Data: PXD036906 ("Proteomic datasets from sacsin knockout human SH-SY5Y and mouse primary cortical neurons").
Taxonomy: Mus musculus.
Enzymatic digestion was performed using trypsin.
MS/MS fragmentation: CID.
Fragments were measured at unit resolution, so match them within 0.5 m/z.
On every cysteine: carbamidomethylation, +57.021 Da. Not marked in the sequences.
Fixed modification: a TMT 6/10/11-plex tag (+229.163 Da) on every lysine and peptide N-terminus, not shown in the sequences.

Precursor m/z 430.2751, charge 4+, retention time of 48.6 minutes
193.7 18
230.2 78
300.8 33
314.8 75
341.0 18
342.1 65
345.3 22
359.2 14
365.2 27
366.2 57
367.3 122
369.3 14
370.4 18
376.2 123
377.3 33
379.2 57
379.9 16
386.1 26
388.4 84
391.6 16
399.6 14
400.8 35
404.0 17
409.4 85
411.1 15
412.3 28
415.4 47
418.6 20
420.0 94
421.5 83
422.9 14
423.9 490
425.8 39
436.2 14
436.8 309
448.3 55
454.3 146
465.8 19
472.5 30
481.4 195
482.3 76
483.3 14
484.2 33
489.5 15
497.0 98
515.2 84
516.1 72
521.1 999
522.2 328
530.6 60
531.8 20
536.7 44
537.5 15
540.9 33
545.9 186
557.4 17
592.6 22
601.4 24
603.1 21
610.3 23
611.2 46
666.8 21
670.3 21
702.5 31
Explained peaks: 376.2 y1, 367.3 y2 2+, 423.9 y3 2+, 545.9 y5 2+, 436.8 b5 2+, 481.4 y4 2+ or b2-H2O, 377.3 y1 13C
Leading candidate: RLEEDLKK
Reliability: leaning, 80%
Competing matches: REIEDKLK (doubtful, 20%)
More than one peptide fits the precursor and some of the fragments.